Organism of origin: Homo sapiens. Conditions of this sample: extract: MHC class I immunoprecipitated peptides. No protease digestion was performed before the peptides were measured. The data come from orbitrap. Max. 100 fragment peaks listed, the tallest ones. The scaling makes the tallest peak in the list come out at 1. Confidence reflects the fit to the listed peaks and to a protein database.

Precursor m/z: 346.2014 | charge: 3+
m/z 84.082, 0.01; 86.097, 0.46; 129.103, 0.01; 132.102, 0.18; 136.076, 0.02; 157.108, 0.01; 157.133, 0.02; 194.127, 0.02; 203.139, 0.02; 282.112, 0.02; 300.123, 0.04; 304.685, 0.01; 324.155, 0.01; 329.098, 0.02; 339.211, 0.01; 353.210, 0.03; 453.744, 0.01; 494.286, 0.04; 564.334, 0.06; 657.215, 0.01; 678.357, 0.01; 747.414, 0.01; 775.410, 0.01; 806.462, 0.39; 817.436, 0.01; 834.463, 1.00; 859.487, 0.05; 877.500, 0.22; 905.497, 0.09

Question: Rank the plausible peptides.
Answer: RPRTPPEAI, 0.99

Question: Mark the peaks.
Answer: imm. L/I = 86.097, y1 = 132.102, y2 = 203.139, b5^2+ = 304.685, PPE internal = 324.155, b6^2+ = 353.210, b4-NH3 = 494.286, PRTPPE internal = 678.357, a7 = 806.462, b7-NH3 = 817.436, b7 = 834.463, a8 = 877.500, b8 = 905.497

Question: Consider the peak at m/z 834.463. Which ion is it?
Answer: m/z 834.463 corresponds to b7, i.e. the first 7 residues (RPRTPPE), charge 1+.

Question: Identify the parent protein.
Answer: Glycogen synthase kinase-3 beta (GSK3B, P49841), residues 306 to 314.